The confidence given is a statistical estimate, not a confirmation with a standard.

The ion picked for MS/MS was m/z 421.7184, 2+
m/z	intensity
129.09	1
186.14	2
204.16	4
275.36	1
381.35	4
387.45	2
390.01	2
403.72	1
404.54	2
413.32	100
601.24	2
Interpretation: QIM(+15.99)AAHR - 60%
Ion assignments: none made

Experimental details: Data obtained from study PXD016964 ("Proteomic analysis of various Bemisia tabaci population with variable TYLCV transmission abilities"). Organism: Bemisia tabaci. Whole-body proteomes of nine laboratory-reared whitefly populations from two cryptic species (MEAM1 and MED) differing in their ability to transmit Tomato yellow leaf curl virus were compared. The aim was to find insect and bacterial symbiont proteins associated with efficient virus transmission, with three biological and three technical replicates per population. Experimental condition: material: whole adult insects; medium: cotton seedlings. Peptides were produced with trypsin as the protease. Data were collected on LTQ Orbitrap Velos. The fragment scans are low resolution (about ±0.5 m/z).